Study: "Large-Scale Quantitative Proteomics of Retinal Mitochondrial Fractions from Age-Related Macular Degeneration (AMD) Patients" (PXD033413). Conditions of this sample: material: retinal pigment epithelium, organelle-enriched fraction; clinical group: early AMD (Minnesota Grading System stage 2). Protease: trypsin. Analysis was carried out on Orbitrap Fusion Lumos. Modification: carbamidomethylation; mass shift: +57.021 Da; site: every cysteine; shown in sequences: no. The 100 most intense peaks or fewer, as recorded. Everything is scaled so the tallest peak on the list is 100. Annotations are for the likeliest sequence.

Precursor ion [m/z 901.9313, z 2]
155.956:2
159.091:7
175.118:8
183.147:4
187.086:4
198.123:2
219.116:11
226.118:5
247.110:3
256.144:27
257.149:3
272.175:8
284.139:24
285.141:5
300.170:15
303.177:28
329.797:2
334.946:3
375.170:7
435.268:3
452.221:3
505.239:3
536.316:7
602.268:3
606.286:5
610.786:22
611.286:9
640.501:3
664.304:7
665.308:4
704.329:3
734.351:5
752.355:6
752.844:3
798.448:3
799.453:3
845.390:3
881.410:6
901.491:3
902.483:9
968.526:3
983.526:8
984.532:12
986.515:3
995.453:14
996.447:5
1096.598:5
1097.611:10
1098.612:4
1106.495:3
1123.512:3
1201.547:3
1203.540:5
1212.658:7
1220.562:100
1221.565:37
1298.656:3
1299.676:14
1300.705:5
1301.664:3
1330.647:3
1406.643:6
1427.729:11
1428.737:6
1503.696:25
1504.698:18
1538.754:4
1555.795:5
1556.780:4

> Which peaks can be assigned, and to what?
y_1 +R	175.118
y_2 +Q	303.177
y_4 +SD	505.239
y_5 +T	606.286
y_7 +FQ	881.410
y_8 +N	995.453
y_9 +Q	1123.512
y_10 +P	1220.562
y_10++	610.786
y_11 +W	1406.643
y_12 +P	1503.696
y_12++	752.355
y_13++ +W	845.390
b_2 +LW	300.170
y_10-NH3	1203.540
y_10-NH3++	602.268
a_2	272.175
internal PQ-CO	198.123
internal PQ	226.118
internal WP-CO	256.144
internal WP	284.139
imm W	159.091
internal WP-CO M+1	257.149
internal WP M+1	285.141
y_10++ M+1	611.286
y_8 M+1	996.447
y_10 M+1	1221.565
y_12 M+1	1504.698

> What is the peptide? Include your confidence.
LWPWPQNFQTSDQR (very strong)